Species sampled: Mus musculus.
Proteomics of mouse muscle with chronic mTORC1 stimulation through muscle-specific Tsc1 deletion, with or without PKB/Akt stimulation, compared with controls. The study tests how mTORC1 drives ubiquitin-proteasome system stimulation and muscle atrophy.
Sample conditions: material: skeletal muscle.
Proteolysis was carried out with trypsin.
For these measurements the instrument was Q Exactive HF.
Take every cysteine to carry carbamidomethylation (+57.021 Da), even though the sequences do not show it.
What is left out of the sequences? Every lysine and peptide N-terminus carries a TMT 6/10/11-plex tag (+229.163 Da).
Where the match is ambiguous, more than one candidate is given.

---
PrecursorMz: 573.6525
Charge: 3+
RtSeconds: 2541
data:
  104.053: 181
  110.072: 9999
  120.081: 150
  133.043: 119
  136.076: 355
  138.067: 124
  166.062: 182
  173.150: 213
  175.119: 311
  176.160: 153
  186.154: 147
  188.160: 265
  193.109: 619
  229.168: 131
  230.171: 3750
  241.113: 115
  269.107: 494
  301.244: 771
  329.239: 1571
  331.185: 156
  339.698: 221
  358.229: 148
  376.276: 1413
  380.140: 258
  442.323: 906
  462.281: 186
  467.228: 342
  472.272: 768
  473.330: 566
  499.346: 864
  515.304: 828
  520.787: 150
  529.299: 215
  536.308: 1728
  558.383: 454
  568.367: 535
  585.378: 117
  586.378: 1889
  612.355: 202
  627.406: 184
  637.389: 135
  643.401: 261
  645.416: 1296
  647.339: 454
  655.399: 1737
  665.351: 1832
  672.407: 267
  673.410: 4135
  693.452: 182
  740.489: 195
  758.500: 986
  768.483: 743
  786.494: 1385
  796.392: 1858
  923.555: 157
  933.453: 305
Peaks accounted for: Imm-M at 104.05, Imm-H at 110.07, Imm-C(cam) at 133.04, whole tag at 230.17, internal HM-CO at 241.11, internal HM at 269.11, a1 at 301.24, b1 at 329.24, y1 at 376.28, b2 at 442.32, b7++ at 462.28, y5++ at 467.23, b3 at 499.35, y2 at 536.31, a4 at 558.38, b4-H2O at 568.37, b4 at 586.38, a5 at 645.42, y3-H2O at 647.34, b5-H2O at 655.40, y3 at 665.35, b5 at 673.41, a6 at 758.50, b6-H2O at 768.48, b6 at 786.49, y4 at 796.39, b7 at 923.56, y5 at 933.45
Candidate peptides:
1) VLGSSIHMECK | almost certain
Modified residues: only the fixed ones
Calculated mass: 1717.9261 Da
Precursor error: +5.6 ppm
Intensity explained: 84%
Backbone bonds with an ion: 10 of 10
From protein: Titin (Ttn, A2ASS6)
Location: 6137-6147
Taxon: Mus musculus